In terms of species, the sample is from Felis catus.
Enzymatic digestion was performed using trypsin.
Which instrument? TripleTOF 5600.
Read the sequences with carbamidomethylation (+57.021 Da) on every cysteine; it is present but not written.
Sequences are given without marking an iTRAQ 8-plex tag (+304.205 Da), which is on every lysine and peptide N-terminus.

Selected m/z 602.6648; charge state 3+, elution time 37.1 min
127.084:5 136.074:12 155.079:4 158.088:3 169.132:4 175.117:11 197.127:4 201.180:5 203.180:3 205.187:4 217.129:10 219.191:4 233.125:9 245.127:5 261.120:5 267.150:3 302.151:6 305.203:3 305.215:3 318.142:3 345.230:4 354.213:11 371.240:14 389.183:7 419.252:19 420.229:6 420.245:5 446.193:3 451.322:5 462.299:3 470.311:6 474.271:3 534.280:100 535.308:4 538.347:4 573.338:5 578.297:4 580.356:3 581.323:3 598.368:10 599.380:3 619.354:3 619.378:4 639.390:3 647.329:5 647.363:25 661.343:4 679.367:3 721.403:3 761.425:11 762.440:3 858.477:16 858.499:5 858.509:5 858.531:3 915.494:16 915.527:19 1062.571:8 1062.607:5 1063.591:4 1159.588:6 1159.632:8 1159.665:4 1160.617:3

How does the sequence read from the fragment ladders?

Taking the precursor at m/z 602.6648 with its charge of 3+, we get a neutral mass of 1804.973 Da.

From the C-terminus, the y series, with water plus one proton (19.018) as its origin:
y1 175.117: +156.099 = R
y3 371.240: +196.123 = a gap that fits P + V (order open)
y4 470.311: +99.071 = V
y5 598.368: +128.057 = Q
y6 761.425: +163.057 = Y
y7 858.477: +97.052 = P
y8 915.494: +57.017 = G
y9 1062.571: +147.077 = F
y10 1159.632: +97.061 = P
Gap between the last y ion and the whole peptide (MH+): 646.35 = a gap (residues unknown)

From a start of one proton (1.007), the b ions read from the N-terminal end:
b1 419.252: +418.245 = N with the terminal +304.21
b2 534.280: +115.028 = D
b3 647.363: +113.083 = L/I

So far the sequence reads NDLPFGPYQV(196.123 Da)R, with masses in place of the unread parts. Each L may be isoleucine.

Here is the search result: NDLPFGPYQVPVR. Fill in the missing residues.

PV weighs 196.121, for the gap of 196.123.
The peptide's calculated mass is 1804.978 Da.

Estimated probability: 99%
Fragment annotation: {"175.117": "y1", "371.240": "y3", "470.311": "y4", "598.368": "y5", "761.425": "y6", "858.477": "y7", "915.494": "y8", "1062.571": "y9", "1159.632": "y10", "419.252": "b1", "534.280": "b2", "647.363": "b3", "158.088": "y1-NH3", "354.213": "y3-NH3", "619.378": "a3", "155.079": "int GP", "169.132": "int VP-CO", "197.127": "int VP", "245.127": "int PF", "261.120": "int PY", "302.151": "int PFG", "318.142": "int GPY", "389.183": "int PYQ", "136.074": "immonium Y"}